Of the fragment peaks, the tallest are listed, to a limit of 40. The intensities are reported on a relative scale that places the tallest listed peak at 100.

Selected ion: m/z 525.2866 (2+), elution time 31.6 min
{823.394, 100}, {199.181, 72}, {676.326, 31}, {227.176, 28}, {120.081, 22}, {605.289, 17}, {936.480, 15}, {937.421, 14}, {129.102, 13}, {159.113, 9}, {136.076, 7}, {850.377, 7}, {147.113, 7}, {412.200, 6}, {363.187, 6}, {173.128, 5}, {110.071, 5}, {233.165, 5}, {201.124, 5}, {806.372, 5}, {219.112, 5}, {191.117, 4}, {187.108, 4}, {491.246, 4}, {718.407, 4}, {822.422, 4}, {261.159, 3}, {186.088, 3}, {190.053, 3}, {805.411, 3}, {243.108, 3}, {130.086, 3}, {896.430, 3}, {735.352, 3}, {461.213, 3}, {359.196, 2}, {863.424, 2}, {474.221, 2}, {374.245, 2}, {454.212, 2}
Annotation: 147.113 (y_1 +K), 363.187 (y_3 +SE), 491.246 (y_4 +Q), 605.289 (y_5 +N), 676.326 (y_6 +A), 823.394 (y_7 +F), 412.200 (y_7^2+), 936.480 (y_8 +L), 227.176 (b_2 +LL), 374.245 (b_3 +F), 129.102 (y_1-18), 130.086 (y_1-17), 474.221 (y_4-17), 806.372 (y_7-17), 199.181 (a_2), 186.088 (int AN), 191.117 (int FA-28), 219.112 (int FA), 233.165 (int LF-28), 243.108 (int NQ), 261.159 (int LF), 461.213 (int FANQ), 120.081 (immonium F)
Top candidate: LLFANQSEK
Probability correct: 0.99
Competing matches: none
Molecular formula: C47H76N12O15
Mass error: +3.2 ppm
Matched intensity: 81%
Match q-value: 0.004
Observed mass: 1048.559 Da
Order not shown by the fragments: S7-E8

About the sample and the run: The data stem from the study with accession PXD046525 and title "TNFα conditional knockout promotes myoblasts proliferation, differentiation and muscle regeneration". The sample was taken from Mus musculus. Experimental condition: material: primary myoblasts; genotype: floxed control (Tnf flox); time: 2 days differentiation; extract: cytoplasmic protein fraction. The digest was prepared with trypsin. Instrument used: Orbitrap Exploris 480. Fragmentation used: HCD.